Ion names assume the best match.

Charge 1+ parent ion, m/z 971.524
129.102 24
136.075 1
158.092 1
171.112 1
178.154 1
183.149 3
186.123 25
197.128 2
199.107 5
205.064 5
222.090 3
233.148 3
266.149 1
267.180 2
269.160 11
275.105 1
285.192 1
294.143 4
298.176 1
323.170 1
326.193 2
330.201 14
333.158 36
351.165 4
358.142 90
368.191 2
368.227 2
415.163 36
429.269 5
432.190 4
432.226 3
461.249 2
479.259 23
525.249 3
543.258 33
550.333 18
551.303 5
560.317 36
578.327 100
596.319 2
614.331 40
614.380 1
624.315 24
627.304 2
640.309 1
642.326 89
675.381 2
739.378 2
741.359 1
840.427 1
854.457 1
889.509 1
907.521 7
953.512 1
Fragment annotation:
- y2, 233.148
- y3, 330.201
- y4, 429.269
- y6, 614.380
- b3, 358.142
- b4, 415.163
- b5, 543.258
- b6, 642.326
- b7, 739.378
- b8, 840.427
- b3-CH4SO, 294.143
- b4-CH4SO, 351.165
- b5-CH4SO, 479.259
- b5-H2O, 525.249
- b6-CH4SO, 578.327
- b6-H2O, 624.315
- b7-CH4SO, 675.381
- a6, 614.331
- parent-CH4SO, 907.521
- parent-H2O, 953.512
- int(PT-CO), 171.112
- int(GK), 186.123
- int(VP), 197.128
- int(PT), 199.107
- int(M(ox)G), 205.064
- int(GKV), 285.192
- int(VPT), 298.176
- int(M(ox)GK), 333.158
- int(VM(ox)GK), 432.226
Possible sequences:
- (pyro)-QVM(ox)GKVPTI (prob. 0.99)
PTMs: cyclisation to pyroglutamate on the N-terminus and oxidation on M3; Intensity explained: 81%; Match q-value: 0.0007; From protein: Adenylyl cyclase-associated protein 1 (CAP1, Q01518)

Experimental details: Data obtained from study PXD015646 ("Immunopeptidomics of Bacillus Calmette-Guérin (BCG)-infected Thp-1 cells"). Experimental condition: organism: Homo sapiens infected with Mycobacterium bovis BCG; strain: THP-1; material: macrophage-like cells (PMA-differentiated); treatment: infection with BCG-GFP; extract: HLA class I-bound peptides (W6/32 immunoprecipitation); fraction: pooled even HPLC fractions. Data were acquired on peptides that had not been treated with a protease. Spectra from Orbitrap Fusion Lumos.